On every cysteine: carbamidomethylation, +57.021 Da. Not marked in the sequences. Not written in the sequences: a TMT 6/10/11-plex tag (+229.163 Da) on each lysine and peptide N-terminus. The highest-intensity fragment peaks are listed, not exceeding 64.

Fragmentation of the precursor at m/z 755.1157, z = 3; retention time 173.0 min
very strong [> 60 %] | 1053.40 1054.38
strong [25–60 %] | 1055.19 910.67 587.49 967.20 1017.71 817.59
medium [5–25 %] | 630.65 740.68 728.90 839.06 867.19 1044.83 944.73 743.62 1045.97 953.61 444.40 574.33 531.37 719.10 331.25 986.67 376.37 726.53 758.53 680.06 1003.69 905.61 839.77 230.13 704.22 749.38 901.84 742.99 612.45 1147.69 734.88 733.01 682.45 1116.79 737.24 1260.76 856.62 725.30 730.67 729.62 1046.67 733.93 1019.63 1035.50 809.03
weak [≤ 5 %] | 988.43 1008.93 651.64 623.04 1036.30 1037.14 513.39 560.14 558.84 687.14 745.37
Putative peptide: TISVQFNQLFLRPNK
Reliability: 0.99
Formula: C99[13C]8H173N25[15N]2O26; Error: -0.1 ppm; Share of listed intensity explained: 49%; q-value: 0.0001; Source protein: Integrator complex subunit 8 (INTS8, Q75QN2); Protein's organism: Homo sapiens; Neutral mass: 2262.325 Da; Order not fixed by the main ion series: P13-N14
Peak labels:
331.25  b1
376.37  y1
444.40  b2
513.39  b3-H2O
531.37  b3
574.33  b8^2+
587.49  y3
612.45  b4-H2O
623.04  y8^2+
630.65  b4 or b9^2+
680.06  y9^2+
726.53  y4-NH3
740.68  b5-H2O
743.62  y4
749.38  parent-H2O^3+
758.53  b5
817.59  y11^2+
839.06  b12^2+
856.62  y5
867.19  y12^2+
905.61  b6
910.67  y13^2+
944.73  b14^2+
967.20  y14^2+
986.67  y6-NH3
1003.69  y6
1019.63  b7
1116.79  y7
1147.69  b8
1260.76  b9

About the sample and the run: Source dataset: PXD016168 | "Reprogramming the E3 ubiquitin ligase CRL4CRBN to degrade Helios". The sample was obtained from Homo sapiens. The sample: run type: fraction series; strain: Jurkat; material: cells; health: T-cell acute lymphoblastic leukemia cell line; time: 4 hours; tmt channels: vehicle (DMSO) x3, ALV1 1 µM, ALV2 1 µM; fraction: 10. Digestion: trypsin. The instrument was Orbitrap Fusion Lumos, and the fragmentation method was CID. The fragment scans are low resolution (about ±0.5 m/z).